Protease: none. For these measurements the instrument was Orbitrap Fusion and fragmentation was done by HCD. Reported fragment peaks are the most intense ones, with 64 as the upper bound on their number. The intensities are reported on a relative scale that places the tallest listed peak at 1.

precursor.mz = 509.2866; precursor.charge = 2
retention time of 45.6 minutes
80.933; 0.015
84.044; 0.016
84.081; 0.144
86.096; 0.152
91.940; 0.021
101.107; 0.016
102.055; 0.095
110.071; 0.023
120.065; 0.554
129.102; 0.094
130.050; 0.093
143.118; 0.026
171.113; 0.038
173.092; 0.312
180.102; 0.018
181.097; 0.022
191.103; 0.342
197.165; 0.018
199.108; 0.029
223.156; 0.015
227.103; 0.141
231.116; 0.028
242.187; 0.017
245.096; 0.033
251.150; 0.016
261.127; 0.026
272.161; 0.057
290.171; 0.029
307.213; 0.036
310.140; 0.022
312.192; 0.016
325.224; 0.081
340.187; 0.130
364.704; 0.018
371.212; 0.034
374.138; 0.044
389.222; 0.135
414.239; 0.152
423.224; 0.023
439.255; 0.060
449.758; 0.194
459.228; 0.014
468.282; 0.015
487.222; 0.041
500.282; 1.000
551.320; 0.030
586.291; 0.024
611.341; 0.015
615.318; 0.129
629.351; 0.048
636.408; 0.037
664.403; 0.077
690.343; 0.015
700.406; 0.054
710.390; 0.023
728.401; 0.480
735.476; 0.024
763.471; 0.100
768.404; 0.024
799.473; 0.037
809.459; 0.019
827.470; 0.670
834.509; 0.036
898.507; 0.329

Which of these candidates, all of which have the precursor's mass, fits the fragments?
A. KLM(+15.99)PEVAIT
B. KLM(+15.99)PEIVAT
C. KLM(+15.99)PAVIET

B: KLM(+15.99)PEIVAT. Series b and y, matched ions: 7 for A, 13 for B and 6 for C.

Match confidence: 0.99
Annotated peaks: imm(E-H2O) at 84.04 | imm(K-NH3) at 84.08 | imm(L/I) at 86.10 | a(1) at 101.11 | y(1)-H2O at 102.06 | y(1) at 120.07 | internal-VA-CO at 143.12 | internal-VA at 171.11 | y(2)-H2O at 173.09 | y(2) at 191.10 | internal-PE-CO at 199.11 | internal-PE at 227.10 | b(2) at 242.19 | internal-M(+15.99)P at 245.10 | internal-LM(+15.99) at 261.13 | y(3)-H2O at 272.16 | y(3) at 290.17 | b(3)-CH4SO at 325.22 | internal-PEI at 340.19 | b(6)++ at 364.70 | b(3)-H2O at 371.21 | internal-M(+15.99)PE at 374.14 | b(3) at 389.22 | b(7)++ at 414.24 | internal-PEIV at 439.26 | b(8)++ at 449.76 | internal-LM(+15.99)PE at 487.22 | p-H2O++ at 500.28 | b(5)-CH4SO at 551.32 | y(6)-H2O at 611.34 | b(5) at 615.32 | y(6) at 629.35 | b(6)-CH4SO at 664.40 | a(6) at 700.41 | b(6)-H2O at 710.39 | b(6) at 728.40 | b(7)-CH4SO at 763.47 | a(7) at 799.47 | b(7)-H2O at 809.46 | b(7) at 827.47 | b(8)-CH4SO at 834.51 | b(8) at 898.51